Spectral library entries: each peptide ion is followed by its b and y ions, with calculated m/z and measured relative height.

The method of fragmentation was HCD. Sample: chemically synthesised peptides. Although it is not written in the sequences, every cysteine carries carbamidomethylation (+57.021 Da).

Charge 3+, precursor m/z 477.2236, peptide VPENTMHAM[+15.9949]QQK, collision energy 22
197.128 6 b_2
552.750 8 y_9²⁺
617.271 26 y_10²⁺
621.302 2 y_5
665.798 100 y_11²⁺

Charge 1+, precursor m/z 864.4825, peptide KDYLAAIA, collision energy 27
244.129 10 b_2
407.193 7 b_3
520.277 18 b_4
591.314 35 b_5
621.361 1 y_6
662.351 75 b_6
775.435 100 b_7

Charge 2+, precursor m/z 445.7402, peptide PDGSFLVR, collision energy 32
175.119 31 y_1
213.087 20 b_2
270.108 7 b_3
274.187 8 y_2
357.140 2 b_4
387.271 7 y_3
534.340 13 y_4
621.372 6 y_5
678.393 68 y_6
793.420 100 y_7